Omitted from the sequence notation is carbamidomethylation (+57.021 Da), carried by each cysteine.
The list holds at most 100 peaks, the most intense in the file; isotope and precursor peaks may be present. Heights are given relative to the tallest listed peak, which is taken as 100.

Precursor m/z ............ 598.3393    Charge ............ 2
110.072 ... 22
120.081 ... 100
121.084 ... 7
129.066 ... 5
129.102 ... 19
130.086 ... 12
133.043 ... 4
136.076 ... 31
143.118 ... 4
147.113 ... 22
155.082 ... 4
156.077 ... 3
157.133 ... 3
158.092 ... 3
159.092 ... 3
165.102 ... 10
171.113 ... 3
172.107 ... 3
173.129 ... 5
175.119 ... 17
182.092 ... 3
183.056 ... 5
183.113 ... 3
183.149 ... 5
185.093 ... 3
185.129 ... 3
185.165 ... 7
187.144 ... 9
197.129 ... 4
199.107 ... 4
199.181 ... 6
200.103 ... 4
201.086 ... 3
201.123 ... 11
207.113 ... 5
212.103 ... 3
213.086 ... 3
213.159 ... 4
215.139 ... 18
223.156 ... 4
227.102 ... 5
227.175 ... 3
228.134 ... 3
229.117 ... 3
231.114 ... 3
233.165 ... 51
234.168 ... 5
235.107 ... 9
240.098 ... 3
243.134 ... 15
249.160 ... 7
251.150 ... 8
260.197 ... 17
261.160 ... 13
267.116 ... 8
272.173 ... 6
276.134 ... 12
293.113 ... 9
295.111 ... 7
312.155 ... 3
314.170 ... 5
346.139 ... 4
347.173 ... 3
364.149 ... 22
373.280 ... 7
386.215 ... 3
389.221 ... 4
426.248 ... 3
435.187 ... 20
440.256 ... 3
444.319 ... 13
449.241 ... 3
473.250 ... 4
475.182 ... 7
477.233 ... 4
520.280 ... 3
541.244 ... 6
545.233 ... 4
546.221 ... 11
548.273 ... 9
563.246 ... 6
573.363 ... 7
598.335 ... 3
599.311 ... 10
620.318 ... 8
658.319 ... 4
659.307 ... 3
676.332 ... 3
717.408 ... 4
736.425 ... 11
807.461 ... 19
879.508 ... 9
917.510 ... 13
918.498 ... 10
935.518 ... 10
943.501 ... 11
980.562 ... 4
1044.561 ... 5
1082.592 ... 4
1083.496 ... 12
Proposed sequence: IFQAYEAIIK
Probability: 0.99
Alternatives: none close
Modified residues: none
Elemental formula: C58H90N12O15
Calculated mass: 1194.6649 Da
Mass error: -0.7 ppm
Backbone bonds with an ion: 9 of 9
Measured neutral mass: 1194.664 Da
Fragment matches:
mz,ion
147.113,y1+
260.197,y2+
373.280,y3+
444.319,y4+
573.363,y5+
736.425,y6+
807.461,y7+
935.518,y8+
1082.592,y9+
261.160,b2+
389.221,b3+
129.102,y1-H2O+
130.086,y1-NH3+
917.510,y8-H2O+
918.498,y8-NH3+
233.165,a2+
157.133,internal AI-CO
172.107,internal QA-CO
185.129,internal AI
199.181,internal II-CO
200.103,internal QA
201.086,internal EA
207.113,internal AY-CO
227.175,internal II
235.107,internal AY
276.134,internal FQ
293.113,internal YE
314.170,internal EAI
346.139,internal AYE-H2O
347.173,internal FQA
364.149,internal AYE
435.187,internal AYEA
477.233,internal YEAI
120.081,imm. F
136.076,imm. Y
121.084,imm. F isotope
234.168,a2+ isotope

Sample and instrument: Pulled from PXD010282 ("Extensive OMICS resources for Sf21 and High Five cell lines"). The study's record names Spodoptera frugiperda and Trichoplusia ni. Recorded for this sample: strain: Sf21; material: cells; extract: tryptic peptides, high pH reversed-phase prefractionated; method: MaxQuant Andromeda peak list, HCD FTMS. Enzyme: trypsin. The software merged each recognised isotope cluster into one peak at charge 1.